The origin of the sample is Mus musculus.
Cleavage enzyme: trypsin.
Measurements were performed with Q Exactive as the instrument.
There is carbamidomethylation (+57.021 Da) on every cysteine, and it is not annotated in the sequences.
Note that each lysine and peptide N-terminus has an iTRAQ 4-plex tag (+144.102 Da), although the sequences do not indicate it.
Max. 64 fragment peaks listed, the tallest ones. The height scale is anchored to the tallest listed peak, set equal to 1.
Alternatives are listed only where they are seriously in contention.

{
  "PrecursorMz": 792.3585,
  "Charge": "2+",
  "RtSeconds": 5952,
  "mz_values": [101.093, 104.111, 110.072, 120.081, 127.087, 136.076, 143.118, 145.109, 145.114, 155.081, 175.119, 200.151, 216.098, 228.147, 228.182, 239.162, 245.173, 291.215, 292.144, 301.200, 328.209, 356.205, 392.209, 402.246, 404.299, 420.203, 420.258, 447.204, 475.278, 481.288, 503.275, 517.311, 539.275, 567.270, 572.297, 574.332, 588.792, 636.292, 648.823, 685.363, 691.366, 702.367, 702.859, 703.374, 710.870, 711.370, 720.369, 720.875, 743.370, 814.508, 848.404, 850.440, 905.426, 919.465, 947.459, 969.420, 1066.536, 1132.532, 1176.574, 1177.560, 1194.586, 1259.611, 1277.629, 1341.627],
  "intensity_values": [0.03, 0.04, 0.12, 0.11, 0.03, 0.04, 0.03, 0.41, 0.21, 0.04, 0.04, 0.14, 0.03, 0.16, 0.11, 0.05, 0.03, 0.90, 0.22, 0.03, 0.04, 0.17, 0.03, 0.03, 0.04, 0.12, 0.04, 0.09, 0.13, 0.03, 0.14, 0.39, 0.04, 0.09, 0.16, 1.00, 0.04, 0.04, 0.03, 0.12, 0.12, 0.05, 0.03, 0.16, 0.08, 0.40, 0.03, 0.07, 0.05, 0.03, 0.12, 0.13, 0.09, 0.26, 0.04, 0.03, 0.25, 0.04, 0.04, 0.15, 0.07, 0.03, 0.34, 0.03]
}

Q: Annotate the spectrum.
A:
  291.22 y1
  420.26 y2
  517.31 y3
  574.33 y4
  703.37 y5
  850.44 y6
  292.14 b1
  420.20 b2
  567.27 b3
  402.25 y2-H2O
  685.36 y5-H2O
  919.47 y7-H3PO4
  1066.54 y8-H3PO4
  1194.59 y9-H3PO4
  356.21 b2-CH4SO
  503.28 b3-CH4SO
  636.29 b4-H3PO4
  969.42 b7-H3PO4
  392.21 a2
  539.28 a3
  743.37 prec-H3PO4²⁺
  127.09 GP-CO internal
  155.08 GP internal
  120.08 immonium F
  145.11 tag ion

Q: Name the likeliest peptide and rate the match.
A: M[+15.9949]QFS[+79.9663]FEGPEK - secure, 99%

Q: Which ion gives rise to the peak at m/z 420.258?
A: m/z 420.258 represents y2, namely the last 2 residues (EK), charge 1+.

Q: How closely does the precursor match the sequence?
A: Error +2.7 ppm vs. calculated m/z 792.3564.

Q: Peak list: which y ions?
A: y1, y2, y3, y4, y5 and y6.